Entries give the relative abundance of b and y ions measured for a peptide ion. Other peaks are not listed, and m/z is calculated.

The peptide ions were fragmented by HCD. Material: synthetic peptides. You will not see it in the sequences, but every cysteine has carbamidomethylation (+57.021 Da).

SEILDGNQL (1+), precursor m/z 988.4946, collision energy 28
  217.082, 46.0 "b2+"
  260.160, 21.0 "y2+"
  330.166, 100.0 "b3+"
  374.203, 12.0 "y3+"
  431.225, 9.0 "y4+"
  443.250, 25.0 "b4+"
  546.252, 24.0 "y5+"
  558.277, 32.0 "b5+"
  615.298, 14.0 "b6+"
  659.336, 40.0 "y6+"
  729.341, 29.0 "b7+"
  772.420, 16.0 "y7+"
  857.400, 51.0 "b8+"

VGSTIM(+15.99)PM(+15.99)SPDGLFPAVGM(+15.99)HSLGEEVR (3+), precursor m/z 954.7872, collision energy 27
  175.119, 6.5 "y1+"
  274.187, 9.7 "y2+"
  345.177, 3.2 "b4+"
  403.230, 1.6 "y3+"
  458.261, 8.1 "b5+"
  565.767, 3.2 "y10++"
  589.294, 6.5 "y5+"
  605.296, 17.7 "b6+"
  615.301, 3.2 "y11++"
  699.346, 24.2 "y13++"
  702.378, 4.8 "y6+"
  772.880, 8.1 "y14++"
  789.410, 8.1 "y7+"
  849.384, 3.2 "b8+"
  857.933, 4.8 "y16++"
  926.469, 6.5 "y8+"
  936.417, 3.2 "b9+"
  963.973, 14.5 "y18++"
  1007.489, 9.7 "y19++"
  1073.504, 1.6 "y9+"
  1081.006, 1.6 "y20++"
  1129.533, 75.8 "y21++"
  1130.526, 100.0 "y10+"
  1203.050, 9.7 "y22++"
  1205.518, 3.2 "b12+"
  1229.594, 3.2 "y11+"
  1300.631, 1.6 "y12+"
  1318.602, 3.2 "b13+"
  1397.684, 17.7 "y13+"
  1465.670, 3.2 "b14+"
  1544.753, 3.2 "y14+"
  1714.858, 3.2 "y16+"

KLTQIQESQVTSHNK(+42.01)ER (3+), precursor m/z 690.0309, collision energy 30
  175.119, 15.8 "y1+"
  242.186, 18.9 "b2+"
  304.162, 7.4 "y2+"
  343.234, 6.3 "b3+"
  363.188, 21.0 "y5++"
  406.704, 20.0 "y6++"
  421.243, 7.4 "b7++"
  457.228, 35.8 "y7++"
  464.759, 4.2 "b8++"
  474.267, 12.6 "y3+"
  506.762, 16.8 "y8++"
  578.322, 6.3 "b10++"
  584.377, 12.6 "b5+"
  588.310, 43.1 "y4+"
  614.307, 18.9 "y10++"
  678.829, 17.9 "y11++"
  712.435, 5.3 "b6+"
  725.369, 40.0 "y5+"
  742.858, 37.9 "y12++"
  799.400, 41.0 "y13++"
  812.401, 64.2 "y6+"
  841.478, 13.7 "b7+"
  863.429, 17.9 "y14++"
  913.449, 100.0 "y7+"
  913.953, 97.9 "y15++"
  928.510, 5.3 "b8+"
  970.495, 30.5 "y16++"
  1012.517, 32.6 "y8+"
  1056.568, 28.4 "b9+"
  1140.576, 14.7 "y9+"
  1227.608, 14.7 "y10+"
  1356.650, 6.3 "y11+"
  1484.709, 4.2 "y12+"

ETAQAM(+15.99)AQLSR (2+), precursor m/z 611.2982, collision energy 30
  175.119, 10.0 "y1+"
  231.098, 8.0 "b2+"
  262.151, 29.0 "y2+"
  302.135, 4.0 "b3+"
  375.235, 24.0 "y3+"
  396.705, 7.0 "y7++"
  430.193, 6.0 "b4+"
  460.735, 10.0 "y8++"
  496.253, 10.0 "y9++"
  501.230, 6.0 "b5+"
  503.294, 24.0 "y4+"
  546.777, 3.0 "y10++"
  574.331, 52.0 "y5+"
  721.366, 53.0 "y6+"
  792.403, 100.0 "y7+"
  920.462, 30.0 "y8+"
  991.499, 24.0 "y9+"

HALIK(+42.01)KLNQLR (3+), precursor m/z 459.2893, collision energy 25
  175.119, 14.0 "y1+"
  209.103, 50.0 "b2+"
  288.203, 5.0 "y2+"
  322.187, 19.0 "b3+"
  367.240, 4.0 "b6++"
  386.245, 7.0 "y6++"
  416.262, 15.0 "y3+"
  423.782, 32.0 "b7++"
  435.271, 16.0 "b4+"
  471.298, 22.0 "y7++"
  527.840, 24.0 "y8++"
  530.305, 56.0 "y4+"
  584.382, 90.0 "y9++"
  601.374, 13.0 "b10++"
  605.377, 38.0 "b5+"
  619.901, 100.0 "y10++"
  643.389, 60.0 "y5+"
  733.472, 9.0 "b6+"
  771.484, 45.0 "y6+"
  941.589, 5.0 "y7+"

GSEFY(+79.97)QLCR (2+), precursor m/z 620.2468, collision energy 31
  145.061, 13.0 "b2+"
  175.119, 30.0 "y1+"
  274.103, 13.0 "b3+"
  335.150, 58.0 "y2+"
  421.172, 5.0 "b4+"
  448.234, 41.0 "y3+"
  483.699, 34.0 "y6++"
  548.220, 1.0 "y7++"
  576.292, 52.0 "y4+"
  591.736, 2.0 "y8++"
  819.322, 100.0 "y5+"
  966.390, 81.0 "y6+"
  1095.433, 5.0 "y7+"

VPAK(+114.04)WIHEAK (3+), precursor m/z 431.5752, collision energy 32
  147.113, 31.0 "y1+"
  197.128, 9.0 "b2+"
  218.150, 37.0 "y2+"
  242.629, 15.0 "y4++"
  268.166, 2.0 "b3+"
  299.171, 5.0 "y5++"
  347.193, 25.0 "y3+"
  484.251, 73.0 "y4+"
  513.280, 29.0 "y7++"
  548.799, 46.0 "y8++"
  597.336, 100.0 "y5+"
  783.415, 50.0 "y6+"
  1025.553, 15.0 "y7+"
  1096.590, 17.0 "y8+"

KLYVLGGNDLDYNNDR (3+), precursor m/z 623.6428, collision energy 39
  175.119, 51.0 "y1+"
  242.186, 6.0 "b2+"
  290.146, 9.0 "y2+"
  341.151, 2.0 "y5++"
  404.189, 19.0 "y3+"
  405.250, 15.0 "b3+"
  480.761, 1.0 "b9++"
  504.318, 29.0 "b4+"
  518.232, 51.0 "y4+"
  617.402, 21.0 "b5+"
  674.424, 5.0 "b6+"
  681.295, 92.0 "y5+"
  683.305, 4.0 "y12++"
  731.445, 7.0 "b7+"
  796.322, 100.0 "y6+"
  845.488, 5.0 "b8+"
  909.406, 13.0 "y7+"
  960.515, 27.0 "b9+"
  1024.433, 5.0 "y8+"
  1188.626, 3.0 "b11+"
  1195.497, 1.0 "y10+"
  1252.519, 1.0 "y11+"

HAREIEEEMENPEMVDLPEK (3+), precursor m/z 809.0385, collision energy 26
  147.113, 9.0 "y1+"
  209.103, 3.0 "b2+"
  247.627, 1.0 "b4++"
  276.155, 2.0 "y2+"
  304.169, 2.0 "b5++"
  368.690, 6.0 "b6++"
  373.208, 53.0 "y3+"
  433.212, 14.0 "b7++"
  486.292, 30.0 "y4+"
  494.247, 2.0 "b4+"
  497.733, 76.0 "b8++"
  529.265, 72.0 "y9++"
  563.253, 44.0 "b9++"
  586.287, 17.0 "y10++"
  601.319, 19.0 "y5+"
  607.331, 6.0 "b5+"
  627.775, 90.0 "b10++"
  684.796, 100.0 "b11++"
  700.388, 19.0 "y6+"
  716.328, 2.0 "y12++"
  733.322, 9.0 "b12++"
  736.374, 10.0 "b6+"
  797.844, 22.0 "b13++"
  831.428, 27.0 "y7+"
  863.364, 8.0 "b14++"
  865.416, 9.0 "b7+"
  912.898, 7.0 "b15++"
  960.471, 16.0 "y8+"
  970.412, 23.0 "b16++"
  994.459, 27.0 "b8+"
  1026.954, 17.0 "b17++"
  1057.523, 94.0 "y9+"
  1125.499, 14.0 "b9+"
  1171.566, 23.0 "y10+"
  1254.542, 24.0 "b10+"
  1300.609, 11.0 "y11+"
  1368.585, 25.0 "b11+"
  1431.649, 2.0 "y12+"

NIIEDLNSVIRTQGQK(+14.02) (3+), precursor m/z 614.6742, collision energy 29
  228.134, 14.0 "b2+"
  341.218, 3.0 "b3+"
  572.825, 2.0 "y10++"
  629.367, 8.0 "y11++"
  686.881, 14.0 "y12++"
  751.402, 43.0 "y13++"
  807.944, 100.0 "y14++"
  864.486, 1.0 "y15++"

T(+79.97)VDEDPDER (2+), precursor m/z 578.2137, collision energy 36
  175.119, 13.0 "y1+"
  304.162, 60.0 "y2+"
  516.241, 100.0 "y4+"
  631.268, 14.0 "y5+"
  760.311, 28.0 "y6+"
  875.338, 58.0 "y7+"
  974.406, 16.0 "y8+"